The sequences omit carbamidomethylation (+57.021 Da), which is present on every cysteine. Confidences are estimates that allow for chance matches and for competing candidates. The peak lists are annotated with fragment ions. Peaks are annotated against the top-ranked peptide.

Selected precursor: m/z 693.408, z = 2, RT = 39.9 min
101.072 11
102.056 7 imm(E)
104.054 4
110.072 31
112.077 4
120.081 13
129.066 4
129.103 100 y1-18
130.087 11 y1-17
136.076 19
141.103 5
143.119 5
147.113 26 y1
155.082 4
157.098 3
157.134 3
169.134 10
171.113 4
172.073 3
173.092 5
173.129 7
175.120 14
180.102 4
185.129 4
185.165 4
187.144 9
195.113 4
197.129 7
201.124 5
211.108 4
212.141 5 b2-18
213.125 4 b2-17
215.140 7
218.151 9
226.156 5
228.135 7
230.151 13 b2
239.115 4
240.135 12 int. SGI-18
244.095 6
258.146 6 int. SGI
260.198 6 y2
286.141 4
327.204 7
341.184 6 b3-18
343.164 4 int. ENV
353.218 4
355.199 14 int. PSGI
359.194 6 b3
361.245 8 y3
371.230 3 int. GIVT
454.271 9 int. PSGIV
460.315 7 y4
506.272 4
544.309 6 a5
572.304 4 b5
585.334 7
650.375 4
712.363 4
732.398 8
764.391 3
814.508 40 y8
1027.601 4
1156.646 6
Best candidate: TKENVPSGIVTLK
Chance of being right: 0.99
Alternative assignments: -
Molecular formula: C61H108N16O20
Matched intensity: 51%
Cleavages seen: 7 of 12
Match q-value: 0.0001
Measured neutral mass: 1384.801 Da
Order not fixed by the main ion series: T1-K2, N4-V5, P6-I9

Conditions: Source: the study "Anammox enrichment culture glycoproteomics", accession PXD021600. The study's record names Candidatus Kuenenia stuttgartensis and Candidatus Brocadia sapporoensis. The sample: material: enrichment culture biomass. The protease used was trypsin. Acquired on Q Exactive with HCD.